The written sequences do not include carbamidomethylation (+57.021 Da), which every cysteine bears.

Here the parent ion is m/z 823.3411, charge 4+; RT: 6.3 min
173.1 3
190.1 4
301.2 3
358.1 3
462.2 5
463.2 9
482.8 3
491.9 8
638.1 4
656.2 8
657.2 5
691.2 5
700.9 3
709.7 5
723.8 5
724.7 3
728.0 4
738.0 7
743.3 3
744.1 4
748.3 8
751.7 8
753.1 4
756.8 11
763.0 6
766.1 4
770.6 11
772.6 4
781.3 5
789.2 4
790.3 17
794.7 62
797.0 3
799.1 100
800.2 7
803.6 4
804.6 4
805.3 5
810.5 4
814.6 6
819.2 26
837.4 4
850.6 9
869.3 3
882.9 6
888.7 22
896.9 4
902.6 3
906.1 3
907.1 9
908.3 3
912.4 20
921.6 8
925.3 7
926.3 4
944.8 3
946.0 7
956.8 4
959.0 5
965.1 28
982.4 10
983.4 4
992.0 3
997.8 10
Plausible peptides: no reliable match
Neutral mass: 3289.335 Da

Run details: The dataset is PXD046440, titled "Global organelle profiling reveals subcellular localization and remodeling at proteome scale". Species in the dataset: Homo sapiens and Human coronavirus OC43. Sample details: strain: HEK293; material: cells. Proteolytic enzyme: trypsin. Run on Orbitrap Fusion Lumos, fragmented with HCD. Fragment m/z values are accurate only to about 0.5.